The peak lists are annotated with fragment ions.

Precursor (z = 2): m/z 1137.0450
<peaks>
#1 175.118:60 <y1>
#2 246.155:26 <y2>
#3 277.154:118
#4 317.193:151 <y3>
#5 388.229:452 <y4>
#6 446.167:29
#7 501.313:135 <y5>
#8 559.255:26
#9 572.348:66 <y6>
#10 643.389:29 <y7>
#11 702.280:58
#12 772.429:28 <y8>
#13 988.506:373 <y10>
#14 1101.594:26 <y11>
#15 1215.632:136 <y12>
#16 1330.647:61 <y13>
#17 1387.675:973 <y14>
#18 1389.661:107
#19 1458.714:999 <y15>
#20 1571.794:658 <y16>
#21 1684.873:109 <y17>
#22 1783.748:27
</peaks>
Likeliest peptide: GAQNGC[+57.0215]ILAGDNISEEAAIAAAR as its M+1 isotope
Estimated probability: 0.90
Modified residues: carbamidomethylation on C6; Elemental formula: C92H154N30O35S; Calculated mass: 2271.0914 Da; Share of listed intensity explained: 92%; Order taken from the database: G1-C6, S14-E15

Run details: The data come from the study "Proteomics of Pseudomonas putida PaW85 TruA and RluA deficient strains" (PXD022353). The sample was sourced from Pseudomonas putida KT2440. Recorded for this sample: strain: PaW85 (KT2440 isogenic); material: whole cells; genotype: wild type; medium: M9 glucose + casamino acids; time: mid-log phase. Digestion of the proteins employed trypsin. The instrument used was LTQ Orbitrap XL.